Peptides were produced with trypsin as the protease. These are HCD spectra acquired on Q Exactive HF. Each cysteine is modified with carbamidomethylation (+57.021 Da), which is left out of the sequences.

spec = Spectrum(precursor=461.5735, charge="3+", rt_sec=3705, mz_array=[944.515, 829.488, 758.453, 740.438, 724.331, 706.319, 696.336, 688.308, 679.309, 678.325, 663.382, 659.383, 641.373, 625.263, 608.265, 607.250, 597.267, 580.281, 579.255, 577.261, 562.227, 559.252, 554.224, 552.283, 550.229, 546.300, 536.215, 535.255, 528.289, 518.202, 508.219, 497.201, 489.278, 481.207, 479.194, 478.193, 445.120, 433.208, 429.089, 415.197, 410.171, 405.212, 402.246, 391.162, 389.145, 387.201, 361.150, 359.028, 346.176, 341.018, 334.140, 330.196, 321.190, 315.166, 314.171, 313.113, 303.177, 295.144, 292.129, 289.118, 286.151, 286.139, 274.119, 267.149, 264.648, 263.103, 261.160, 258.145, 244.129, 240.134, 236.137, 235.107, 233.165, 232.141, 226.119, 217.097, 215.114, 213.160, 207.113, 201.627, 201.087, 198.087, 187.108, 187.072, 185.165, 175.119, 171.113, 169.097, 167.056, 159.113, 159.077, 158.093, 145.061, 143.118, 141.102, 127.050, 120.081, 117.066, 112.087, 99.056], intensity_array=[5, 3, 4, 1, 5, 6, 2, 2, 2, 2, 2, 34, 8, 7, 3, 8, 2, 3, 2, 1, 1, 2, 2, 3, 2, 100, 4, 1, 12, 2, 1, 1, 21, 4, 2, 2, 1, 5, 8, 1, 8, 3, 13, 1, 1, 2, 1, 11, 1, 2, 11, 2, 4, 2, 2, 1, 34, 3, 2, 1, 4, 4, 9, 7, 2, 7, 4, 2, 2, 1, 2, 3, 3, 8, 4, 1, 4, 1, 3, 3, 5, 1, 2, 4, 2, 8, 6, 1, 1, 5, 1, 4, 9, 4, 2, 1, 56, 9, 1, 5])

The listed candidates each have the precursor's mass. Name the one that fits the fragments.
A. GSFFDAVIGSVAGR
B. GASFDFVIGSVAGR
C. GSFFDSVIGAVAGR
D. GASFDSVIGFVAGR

A

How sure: 99%
Matched peaks:
| m/z | ion |
|---|---|
| 112.087 | Imm-R-NH3 |
| 117.066 | a2 |
| 120.081 | Imm-F |
| 127.050 | b2-H2O |
| 143.118 | internal-AV-CO |
| 145.061 | b2 |
| 158.093 | y1-NH3 |
| 159.077 | internal-DA-CO |
| 159.113 | internal-SV-CO |
| 169.097 | internal-SV-H2O |
| 171.113 | internal-AV |
| 175.119 | y1 |
| 185.165 | internal-VI-CO |
| 187.072 | internal-DA |
| 187.108 | internal-SV |
| 201.627 | y4++ |
| 207.113 | internal-SF-CO |
| 213.160 | internal-VI |
| 215.114 | y2-NH3 |
| 217.097 | internal-SF-H2O |
| 226.119 | internal-GSV-H2O |
| 232.141 | y2 |
| 235.107 | internal-SF |
| 236.137 | y5-H2O++ |
| 240.134 | internal-IGS-H2O |
| 244.129 | internal-GSV |
| 258.145 | internal-IGS |
| 263.103 | internal-FD |
| 264.648 | y6-H2O++ |
| 267.149 | internal-FF-CO |
| 274.119 | b3-H2O |
| 286.139 | internal-DAV |
| 286.151 | y3-NH3 |
| 292.129 | b3 |
| 295.144 | internal-FF |
| 303.177 | y3 |
| 315.166 | internal-GSVA |
| 321.190 | y7-H2O++ |
| 330.196 | y7++ |
| 334.140 | internal-FDA |
| 402.246 | y4 |
| 410.171 | internal-FFD |
| 433.208 | internal-FDAV |
| 481.207 | internal-FFDA |
| 489.278 | y5 |
| 497.201 | internal-SFFD |
| 528.289 | y6-H2O |
| 536.215 | b5-H2O |
| 546.300 | y6 |
| 554.224 | b5 |
| 597.267 | a6 |
| 607.250 | b6-H2O |
| 625.263 | b6 |
| 641.373 | y7-H2O |
| 659.383 | y7 |
| 696.336 | a7 |
| 706.319 | b7-H2O |
| 724.331 | b7 |
| 740.438 | y8-H2O |
| 758.453 | y8 |
| 829.488 | y9 |
| 944.515 | y10 |